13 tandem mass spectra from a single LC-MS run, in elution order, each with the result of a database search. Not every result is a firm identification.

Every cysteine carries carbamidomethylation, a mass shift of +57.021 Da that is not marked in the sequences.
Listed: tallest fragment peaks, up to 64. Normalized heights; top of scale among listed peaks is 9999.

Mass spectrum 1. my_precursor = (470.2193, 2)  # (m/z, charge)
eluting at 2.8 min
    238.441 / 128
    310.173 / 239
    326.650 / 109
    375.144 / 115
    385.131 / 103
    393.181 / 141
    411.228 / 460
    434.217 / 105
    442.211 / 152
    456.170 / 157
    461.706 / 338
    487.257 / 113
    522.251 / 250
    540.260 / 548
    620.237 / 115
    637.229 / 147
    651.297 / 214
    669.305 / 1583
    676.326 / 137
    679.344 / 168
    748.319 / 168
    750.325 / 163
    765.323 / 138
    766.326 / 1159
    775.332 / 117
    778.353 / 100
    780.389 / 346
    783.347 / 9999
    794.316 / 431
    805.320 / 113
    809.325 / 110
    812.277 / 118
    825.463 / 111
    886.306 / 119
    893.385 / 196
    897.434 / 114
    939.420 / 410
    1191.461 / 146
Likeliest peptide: not identified
Observed mass: 938.424 Da

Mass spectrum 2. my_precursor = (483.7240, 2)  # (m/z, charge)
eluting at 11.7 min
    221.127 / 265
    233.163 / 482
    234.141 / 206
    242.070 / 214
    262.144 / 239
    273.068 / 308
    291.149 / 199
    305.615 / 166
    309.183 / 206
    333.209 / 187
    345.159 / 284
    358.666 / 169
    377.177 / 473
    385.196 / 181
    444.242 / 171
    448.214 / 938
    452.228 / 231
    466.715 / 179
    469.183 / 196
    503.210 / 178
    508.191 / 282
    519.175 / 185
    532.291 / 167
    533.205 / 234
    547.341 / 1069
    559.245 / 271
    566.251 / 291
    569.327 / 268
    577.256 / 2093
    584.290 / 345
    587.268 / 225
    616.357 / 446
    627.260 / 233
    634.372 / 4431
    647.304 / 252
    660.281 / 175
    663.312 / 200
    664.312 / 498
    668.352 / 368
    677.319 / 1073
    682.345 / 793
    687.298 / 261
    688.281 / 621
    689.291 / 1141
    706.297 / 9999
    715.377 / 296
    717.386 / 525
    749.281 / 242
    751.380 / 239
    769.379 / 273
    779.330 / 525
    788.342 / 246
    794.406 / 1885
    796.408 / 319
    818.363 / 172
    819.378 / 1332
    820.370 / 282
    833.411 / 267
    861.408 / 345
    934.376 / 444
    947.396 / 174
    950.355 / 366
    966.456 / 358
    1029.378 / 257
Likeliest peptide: FIEEADSR (prob. 90%)
Precursor error: -12.4 ppm
Observed mass: 965.433 Da
Annotated peaks: a2 233.163, y3 377.177, y4 448.214, y5-H2O 559.245, y5 577.256, b6-H2O 687.298, y6-H2O 688.281, y6 706.297, y7 819.378, precursor 966.456

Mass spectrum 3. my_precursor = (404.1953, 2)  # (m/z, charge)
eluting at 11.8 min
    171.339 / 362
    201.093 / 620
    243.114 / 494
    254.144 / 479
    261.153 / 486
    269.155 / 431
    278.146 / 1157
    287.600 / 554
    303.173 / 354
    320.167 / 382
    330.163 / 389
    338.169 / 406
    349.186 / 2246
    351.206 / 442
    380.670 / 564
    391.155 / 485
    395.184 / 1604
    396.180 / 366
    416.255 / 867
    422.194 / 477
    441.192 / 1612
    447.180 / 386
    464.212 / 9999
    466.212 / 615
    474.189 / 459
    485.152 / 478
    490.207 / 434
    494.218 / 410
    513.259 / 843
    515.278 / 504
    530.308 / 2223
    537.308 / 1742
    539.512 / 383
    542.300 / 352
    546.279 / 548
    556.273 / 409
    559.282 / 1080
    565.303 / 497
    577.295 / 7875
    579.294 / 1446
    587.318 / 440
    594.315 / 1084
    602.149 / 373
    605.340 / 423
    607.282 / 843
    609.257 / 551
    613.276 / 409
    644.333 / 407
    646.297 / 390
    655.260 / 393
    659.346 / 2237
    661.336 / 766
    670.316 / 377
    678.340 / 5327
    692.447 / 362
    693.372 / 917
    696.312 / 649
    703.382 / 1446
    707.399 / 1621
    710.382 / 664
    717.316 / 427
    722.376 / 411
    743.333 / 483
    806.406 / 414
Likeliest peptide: ETLDAMK (prob. 35%) or another sequence or form (prob. 65%)
Observed mass: 806.376 Da
Annotated peaks: TLD internal 330.163, y3 349.186, b4-H2O 441.192, y4 464.212, y5-H2O 559.282, y5 577.295, y6 678.340

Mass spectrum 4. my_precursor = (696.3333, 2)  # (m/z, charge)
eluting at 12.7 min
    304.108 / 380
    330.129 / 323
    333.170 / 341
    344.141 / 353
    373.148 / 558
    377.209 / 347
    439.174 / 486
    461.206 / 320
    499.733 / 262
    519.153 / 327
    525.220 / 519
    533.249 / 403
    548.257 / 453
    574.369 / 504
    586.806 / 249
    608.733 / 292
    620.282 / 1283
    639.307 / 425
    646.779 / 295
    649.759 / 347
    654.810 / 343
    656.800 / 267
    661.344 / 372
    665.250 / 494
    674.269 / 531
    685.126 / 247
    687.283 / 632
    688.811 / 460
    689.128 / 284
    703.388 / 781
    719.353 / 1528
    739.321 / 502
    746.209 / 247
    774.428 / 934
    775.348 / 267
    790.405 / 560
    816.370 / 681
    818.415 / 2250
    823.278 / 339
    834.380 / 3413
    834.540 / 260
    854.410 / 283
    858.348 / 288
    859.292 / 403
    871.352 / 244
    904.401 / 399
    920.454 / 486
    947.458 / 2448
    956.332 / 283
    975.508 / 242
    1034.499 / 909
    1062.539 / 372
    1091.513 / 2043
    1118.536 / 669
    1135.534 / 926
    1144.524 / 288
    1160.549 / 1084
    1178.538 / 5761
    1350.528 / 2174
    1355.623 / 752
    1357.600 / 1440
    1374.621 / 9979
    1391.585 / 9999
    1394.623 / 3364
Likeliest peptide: NNTSSNIIDANTK (prob. 75%) or another sequence or form (prob. 25%)
Observed mass: 1390.652 Da
Annotated peaks: y5 548.257, y12²⁺ 639.307, y6 661.344, y7 774.428, y9 975.508, y10 1062.539, b11 1144.524

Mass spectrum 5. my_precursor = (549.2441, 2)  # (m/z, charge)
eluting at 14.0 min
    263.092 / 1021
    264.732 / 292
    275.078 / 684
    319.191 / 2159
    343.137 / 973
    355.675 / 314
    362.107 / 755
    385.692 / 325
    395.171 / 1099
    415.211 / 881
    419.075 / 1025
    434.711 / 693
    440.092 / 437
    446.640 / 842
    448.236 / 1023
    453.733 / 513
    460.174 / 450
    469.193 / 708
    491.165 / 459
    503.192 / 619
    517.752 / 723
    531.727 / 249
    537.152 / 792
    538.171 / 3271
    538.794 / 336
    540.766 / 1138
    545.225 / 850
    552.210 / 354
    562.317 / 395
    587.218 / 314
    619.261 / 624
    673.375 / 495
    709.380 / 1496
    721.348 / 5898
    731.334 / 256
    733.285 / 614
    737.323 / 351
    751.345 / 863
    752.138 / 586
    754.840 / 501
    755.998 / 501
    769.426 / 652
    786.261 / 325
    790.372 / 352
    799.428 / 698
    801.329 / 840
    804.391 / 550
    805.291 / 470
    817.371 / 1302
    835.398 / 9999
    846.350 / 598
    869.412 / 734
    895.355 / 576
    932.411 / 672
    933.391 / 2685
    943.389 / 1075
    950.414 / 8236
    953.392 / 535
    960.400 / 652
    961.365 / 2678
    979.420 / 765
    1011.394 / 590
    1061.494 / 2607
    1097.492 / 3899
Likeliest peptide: no reliable match
Observed mass: 1096.474 Da

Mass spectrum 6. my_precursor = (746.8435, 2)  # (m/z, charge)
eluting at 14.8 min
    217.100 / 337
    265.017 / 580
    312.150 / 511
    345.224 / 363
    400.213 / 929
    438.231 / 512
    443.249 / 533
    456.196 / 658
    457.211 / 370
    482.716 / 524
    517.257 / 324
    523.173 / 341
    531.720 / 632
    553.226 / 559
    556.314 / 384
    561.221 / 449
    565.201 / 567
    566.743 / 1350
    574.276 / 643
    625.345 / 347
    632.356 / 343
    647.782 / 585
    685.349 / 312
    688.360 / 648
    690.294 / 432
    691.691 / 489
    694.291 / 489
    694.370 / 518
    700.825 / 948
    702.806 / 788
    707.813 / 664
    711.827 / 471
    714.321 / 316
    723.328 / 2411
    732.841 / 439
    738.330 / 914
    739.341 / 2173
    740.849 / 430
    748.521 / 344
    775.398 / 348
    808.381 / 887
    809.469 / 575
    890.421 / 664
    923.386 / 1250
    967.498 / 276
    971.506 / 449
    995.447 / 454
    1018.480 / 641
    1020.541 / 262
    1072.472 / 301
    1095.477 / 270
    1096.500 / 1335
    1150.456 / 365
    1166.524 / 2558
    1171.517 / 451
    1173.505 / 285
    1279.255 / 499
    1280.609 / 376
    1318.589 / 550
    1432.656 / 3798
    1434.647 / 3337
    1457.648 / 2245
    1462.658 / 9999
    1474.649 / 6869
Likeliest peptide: no peptide assigned
Observed mass: 1491.672 Da

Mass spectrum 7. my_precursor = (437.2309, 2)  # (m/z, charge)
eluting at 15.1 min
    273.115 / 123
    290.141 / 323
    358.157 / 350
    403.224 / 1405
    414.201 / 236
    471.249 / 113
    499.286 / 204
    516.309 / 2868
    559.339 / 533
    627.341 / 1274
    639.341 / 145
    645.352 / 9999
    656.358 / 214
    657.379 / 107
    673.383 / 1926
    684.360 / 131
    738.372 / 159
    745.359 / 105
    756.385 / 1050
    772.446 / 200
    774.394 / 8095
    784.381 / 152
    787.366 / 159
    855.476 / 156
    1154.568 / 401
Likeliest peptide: not identified
Observed mass: 872.447 Da

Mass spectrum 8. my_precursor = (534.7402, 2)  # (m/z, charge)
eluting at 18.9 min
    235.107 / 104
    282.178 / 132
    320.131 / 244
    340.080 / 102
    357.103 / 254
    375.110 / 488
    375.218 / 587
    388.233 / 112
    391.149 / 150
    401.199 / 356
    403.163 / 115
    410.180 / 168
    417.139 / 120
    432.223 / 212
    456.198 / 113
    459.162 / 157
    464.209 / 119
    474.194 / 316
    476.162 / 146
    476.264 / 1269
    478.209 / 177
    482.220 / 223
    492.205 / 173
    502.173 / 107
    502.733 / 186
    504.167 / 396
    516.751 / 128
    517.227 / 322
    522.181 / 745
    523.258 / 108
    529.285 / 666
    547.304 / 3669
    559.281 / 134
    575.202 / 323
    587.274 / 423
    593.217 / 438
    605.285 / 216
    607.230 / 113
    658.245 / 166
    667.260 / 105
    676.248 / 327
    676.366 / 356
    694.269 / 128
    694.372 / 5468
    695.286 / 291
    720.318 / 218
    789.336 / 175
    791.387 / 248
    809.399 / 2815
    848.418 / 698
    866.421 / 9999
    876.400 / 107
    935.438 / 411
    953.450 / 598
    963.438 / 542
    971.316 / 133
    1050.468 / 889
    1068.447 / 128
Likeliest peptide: DSGAFEDISK (prob. 35%) or another sequence or form (prob. 65%)
Observed mass: 1067.466 Da
Annotated peaks: b6 607.230, y7-H2O 791.387, y7 809.399, y8-H2O 848.418, y8 866.421, y9-H2O 935.438, y9 953.450

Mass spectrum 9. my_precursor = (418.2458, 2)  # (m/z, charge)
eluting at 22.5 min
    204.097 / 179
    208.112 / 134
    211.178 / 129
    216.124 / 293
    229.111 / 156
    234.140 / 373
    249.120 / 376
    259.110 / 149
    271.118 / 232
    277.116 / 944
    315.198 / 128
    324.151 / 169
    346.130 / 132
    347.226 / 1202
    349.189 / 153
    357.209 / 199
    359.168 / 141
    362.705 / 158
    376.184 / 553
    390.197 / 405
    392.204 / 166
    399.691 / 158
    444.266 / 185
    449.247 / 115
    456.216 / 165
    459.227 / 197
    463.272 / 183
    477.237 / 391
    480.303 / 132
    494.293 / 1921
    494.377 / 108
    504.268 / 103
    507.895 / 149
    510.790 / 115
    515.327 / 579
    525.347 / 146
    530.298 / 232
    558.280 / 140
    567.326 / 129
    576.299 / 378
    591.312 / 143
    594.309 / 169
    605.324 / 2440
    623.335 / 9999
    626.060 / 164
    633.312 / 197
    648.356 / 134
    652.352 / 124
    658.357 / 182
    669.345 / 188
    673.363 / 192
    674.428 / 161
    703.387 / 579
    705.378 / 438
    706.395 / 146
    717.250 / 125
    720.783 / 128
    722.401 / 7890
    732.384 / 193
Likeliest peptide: LVEFISK (prob. 75%) or another sequence or form (prob. 25%)
Observed mass: 834.477 Da
Annotated peaks: EF-H2O internal 259.110, EF internal 277.116, y3 347.226, VEF internal 376.184, EFIS internal 477.237, y4 494.293, y5-H2O 605.324, y5 623.335, y6-NH3 705.378, y6 722.401

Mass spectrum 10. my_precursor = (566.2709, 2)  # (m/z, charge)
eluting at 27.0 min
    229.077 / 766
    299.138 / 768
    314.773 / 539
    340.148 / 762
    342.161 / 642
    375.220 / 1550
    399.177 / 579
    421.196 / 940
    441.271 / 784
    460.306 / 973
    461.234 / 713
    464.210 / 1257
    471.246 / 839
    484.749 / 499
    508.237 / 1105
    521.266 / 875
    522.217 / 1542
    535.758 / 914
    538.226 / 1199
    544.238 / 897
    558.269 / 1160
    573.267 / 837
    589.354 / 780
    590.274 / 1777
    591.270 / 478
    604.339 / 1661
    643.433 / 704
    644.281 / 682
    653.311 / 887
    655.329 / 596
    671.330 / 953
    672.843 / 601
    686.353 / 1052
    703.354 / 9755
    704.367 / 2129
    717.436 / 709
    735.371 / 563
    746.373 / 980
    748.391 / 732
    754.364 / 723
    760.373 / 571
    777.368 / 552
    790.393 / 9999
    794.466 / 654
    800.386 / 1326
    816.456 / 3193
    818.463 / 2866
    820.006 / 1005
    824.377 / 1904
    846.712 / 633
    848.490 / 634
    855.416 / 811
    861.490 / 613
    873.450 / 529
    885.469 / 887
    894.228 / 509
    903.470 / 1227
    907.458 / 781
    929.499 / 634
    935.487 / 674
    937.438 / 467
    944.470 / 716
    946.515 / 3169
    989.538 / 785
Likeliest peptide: [Acetyl]-ADLSIEEANK (prob. 75%) or another sequence or form (prob. 25%)
Observed mass: 1130.527 Da
Annotated peaks: b2 229.077, b3 342.161, y4 461.234, y5 590.274, b6-H2O 653.311, b6 671.330, y6 703.354, y7 790.393, y8-H2O 885.469, y8 903.470

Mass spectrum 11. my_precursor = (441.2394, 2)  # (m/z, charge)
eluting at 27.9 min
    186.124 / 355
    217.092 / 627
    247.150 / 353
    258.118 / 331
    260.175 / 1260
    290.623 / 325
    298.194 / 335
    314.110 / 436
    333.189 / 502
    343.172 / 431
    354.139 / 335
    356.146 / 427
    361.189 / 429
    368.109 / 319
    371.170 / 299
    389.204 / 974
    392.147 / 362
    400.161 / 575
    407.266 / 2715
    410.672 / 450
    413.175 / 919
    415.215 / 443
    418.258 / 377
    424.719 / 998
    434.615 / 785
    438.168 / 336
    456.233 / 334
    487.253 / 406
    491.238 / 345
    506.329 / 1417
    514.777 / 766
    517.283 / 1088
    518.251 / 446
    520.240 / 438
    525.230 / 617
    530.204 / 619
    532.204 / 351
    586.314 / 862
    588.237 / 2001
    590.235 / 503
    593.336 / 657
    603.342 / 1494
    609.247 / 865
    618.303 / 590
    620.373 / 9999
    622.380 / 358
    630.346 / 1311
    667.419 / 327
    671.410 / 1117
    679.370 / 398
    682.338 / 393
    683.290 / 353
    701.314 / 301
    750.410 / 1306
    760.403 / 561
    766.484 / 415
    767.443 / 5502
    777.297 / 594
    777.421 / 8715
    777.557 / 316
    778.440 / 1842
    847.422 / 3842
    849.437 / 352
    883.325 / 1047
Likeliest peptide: NFNVFIK (prob. 65%) or another sequence or form (prob. 35%)
Observed mass: 880.464 Da
Annotated peaks: FNV internal 361.189, y3 407.266, y4 506.329, y5-NH3 603.342, y5 620.373, y6-NH3 750.410, y6 767.443

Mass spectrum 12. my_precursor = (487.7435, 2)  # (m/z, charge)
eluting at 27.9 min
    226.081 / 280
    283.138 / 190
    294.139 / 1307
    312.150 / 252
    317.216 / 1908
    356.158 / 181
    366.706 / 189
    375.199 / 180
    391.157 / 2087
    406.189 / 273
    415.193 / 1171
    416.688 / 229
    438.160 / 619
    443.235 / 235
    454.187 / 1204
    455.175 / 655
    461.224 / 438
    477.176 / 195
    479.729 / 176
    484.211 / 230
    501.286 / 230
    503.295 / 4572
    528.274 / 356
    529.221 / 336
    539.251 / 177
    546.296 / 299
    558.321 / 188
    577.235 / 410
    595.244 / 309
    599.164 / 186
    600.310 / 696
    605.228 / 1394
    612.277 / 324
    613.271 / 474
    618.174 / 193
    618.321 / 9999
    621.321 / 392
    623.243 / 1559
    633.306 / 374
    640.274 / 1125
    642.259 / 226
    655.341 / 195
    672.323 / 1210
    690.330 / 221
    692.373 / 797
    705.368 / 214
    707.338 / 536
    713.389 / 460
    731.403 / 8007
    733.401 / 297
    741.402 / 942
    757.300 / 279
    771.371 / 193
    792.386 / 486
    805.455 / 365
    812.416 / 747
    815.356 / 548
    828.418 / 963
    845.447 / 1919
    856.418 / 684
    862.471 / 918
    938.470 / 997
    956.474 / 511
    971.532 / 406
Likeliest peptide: ENLDWLGK (prob. 99%)
Precursor error: -14.8 ppm
Protein's organism: Periconia digitata
Observed mass: 973.472 Da
Annotated peaks: b2-H2O 226.081, y3 317.216, LDW internal 415.193, b4-H2O 454.187, b4-NH3 455.175, y4 503.295, y5-H2O 600.310, y5 618.321, b5-H2O 640.274, y6-H2O 713.389, y6 731.403, y7-NH3 828.418, y7 845.447

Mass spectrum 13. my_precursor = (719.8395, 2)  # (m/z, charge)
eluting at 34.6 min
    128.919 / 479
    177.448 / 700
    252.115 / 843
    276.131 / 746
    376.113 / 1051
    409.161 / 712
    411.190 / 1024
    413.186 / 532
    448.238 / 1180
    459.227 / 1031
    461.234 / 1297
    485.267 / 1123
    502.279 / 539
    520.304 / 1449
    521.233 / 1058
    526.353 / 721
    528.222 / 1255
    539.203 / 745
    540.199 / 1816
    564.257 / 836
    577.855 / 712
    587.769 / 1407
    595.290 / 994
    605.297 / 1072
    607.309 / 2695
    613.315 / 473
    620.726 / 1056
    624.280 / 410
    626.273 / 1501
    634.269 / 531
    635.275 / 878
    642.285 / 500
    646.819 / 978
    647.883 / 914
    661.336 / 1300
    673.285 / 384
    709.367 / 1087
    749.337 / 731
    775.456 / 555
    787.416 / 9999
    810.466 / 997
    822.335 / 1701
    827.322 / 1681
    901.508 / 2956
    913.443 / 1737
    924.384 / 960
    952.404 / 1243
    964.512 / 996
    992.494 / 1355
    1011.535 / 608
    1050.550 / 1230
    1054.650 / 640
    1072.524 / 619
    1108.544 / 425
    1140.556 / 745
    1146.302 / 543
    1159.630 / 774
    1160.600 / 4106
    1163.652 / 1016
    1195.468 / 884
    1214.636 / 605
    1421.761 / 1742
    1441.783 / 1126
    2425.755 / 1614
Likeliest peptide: FMEMLPVSEDIK (prob. 40%) or another sequence or form (prob. 60%)
Observed mass: 1437.664 Da
Annotated peaks: b4 539.203, b5-H2O 634.269, b6 749.337, y7 787.416, y10 1160.600

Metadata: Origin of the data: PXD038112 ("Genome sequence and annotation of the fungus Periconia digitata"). The biological source of the sample is Periconia digitata. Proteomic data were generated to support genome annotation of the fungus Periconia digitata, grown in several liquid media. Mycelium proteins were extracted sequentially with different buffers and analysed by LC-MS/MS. Conditions of this sample: strain: Y3 (CNCM I-4278); material: mycelium. Proteolysis: trypsin. Source instrument: timsTOF Pro.